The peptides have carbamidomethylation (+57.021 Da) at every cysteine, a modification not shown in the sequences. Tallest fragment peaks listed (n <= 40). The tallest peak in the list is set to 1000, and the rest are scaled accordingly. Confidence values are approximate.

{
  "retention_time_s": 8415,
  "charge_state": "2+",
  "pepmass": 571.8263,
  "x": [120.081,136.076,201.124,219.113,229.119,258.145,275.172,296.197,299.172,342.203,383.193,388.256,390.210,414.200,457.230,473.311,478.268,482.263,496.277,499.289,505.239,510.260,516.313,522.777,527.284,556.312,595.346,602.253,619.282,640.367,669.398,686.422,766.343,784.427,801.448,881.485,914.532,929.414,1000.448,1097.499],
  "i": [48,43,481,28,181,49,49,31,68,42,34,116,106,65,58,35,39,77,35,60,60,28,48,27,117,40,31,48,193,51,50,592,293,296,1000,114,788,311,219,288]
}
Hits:
* DILDLGQLQK (0.99)
PTMs: none
Elemental formula: C50H87N13O17
Monoisotopic mass: 1141.6343 Da
Precursor mass error: +3.3 ppm
Explained intensity: 64%
Matched peaks: 801.448 y7 | 914.532 y8 | 686.422 y6 | 201.124 a2 | 784.427 y7-17 | 229.119 b2 | 388.256 y3 | 299.172 LGQ internal | 414.200 DLGQ internal | 499.289 y4-17 | 457.230 b4 | 669.398 y6-17 | 258.145 y2-17 | 275.172 y2 | 516.313 y4 | 342.203 b3 | 556.312 y5-17

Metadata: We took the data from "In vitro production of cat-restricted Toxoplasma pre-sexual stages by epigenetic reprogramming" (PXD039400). Species in the dataset: Homo sapiens and Toxoplasma gondii RH. Sample details: strain: RH AP2XII-1 mAID / AP2XI-2 mAID; material: infected human foreskin fibroblast cells; genotype: AP2XII-1 and AP2XI-2 conditional double knockdown (auxin-inducible degron); treatment: indole-3-acetic acid (AP2 depletion); time: 48 h; medium: DMEM with 10% fetal bovine serum. Digestion of the proteins employed trypsin. The spectra were recorded on Q Exactive HF.